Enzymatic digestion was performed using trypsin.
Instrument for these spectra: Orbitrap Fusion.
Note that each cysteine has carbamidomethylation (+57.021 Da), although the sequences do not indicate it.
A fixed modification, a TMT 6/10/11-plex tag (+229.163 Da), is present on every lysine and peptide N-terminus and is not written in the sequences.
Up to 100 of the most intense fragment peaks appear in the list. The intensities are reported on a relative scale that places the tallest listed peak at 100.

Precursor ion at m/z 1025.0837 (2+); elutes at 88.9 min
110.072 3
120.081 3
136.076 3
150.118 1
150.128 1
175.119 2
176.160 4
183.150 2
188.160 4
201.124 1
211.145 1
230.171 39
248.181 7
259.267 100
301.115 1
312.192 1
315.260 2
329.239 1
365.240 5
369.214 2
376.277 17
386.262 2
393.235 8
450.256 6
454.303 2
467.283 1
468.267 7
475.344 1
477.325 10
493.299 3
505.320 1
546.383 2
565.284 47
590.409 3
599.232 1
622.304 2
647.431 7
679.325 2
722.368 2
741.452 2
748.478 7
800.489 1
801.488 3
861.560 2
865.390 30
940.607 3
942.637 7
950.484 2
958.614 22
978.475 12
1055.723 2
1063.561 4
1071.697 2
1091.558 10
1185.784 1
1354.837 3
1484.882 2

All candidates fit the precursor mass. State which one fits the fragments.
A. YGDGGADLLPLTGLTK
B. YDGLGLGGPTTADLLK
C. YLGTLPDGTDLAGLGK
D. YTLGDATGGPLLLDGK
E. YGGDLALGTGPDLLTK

Option: A; peptide: YGDGGADLLPLTGLTK. Matched b and y ions: 17 for A, 4 for B, 3 for C, 2 for D and 6 for E.

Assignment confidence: confident
Fragment ions:
| m/z | ion |
|---|---|
| 136.076 | imm. Y |
| 183.150 | int. LP-28 |
| 211.145 | int. LP |
| 230.171 | cleaved tag |
| 301.115 | int. DGGA |
| 312.192 | int. PLT |
| 365.240 | a1 |
| 369.214 | int. PLTG |
| 376.277 | y1 |
| 393.235 | b1 |
| 450.256 | b2 |
| 477.325 | y2 |
| 565.284 | b3 |
| 590.409 | y3 |
| 622.304 | b4 |
| 647.431 | y4 |
| 679.325 | b5 |
| 748.478 | y5 |
| 861.560 | y6 |
| 865.390 | b7 |
| 940.607 | y7-18 |
| 950.484 | a8 |
| 958.614 | y7 |
| 978.475 | b8 |
| 1063.561 | a9 |
| 1071.697 | y8 |
| 1091.558 | b9 |
| 1484.882 | y13 |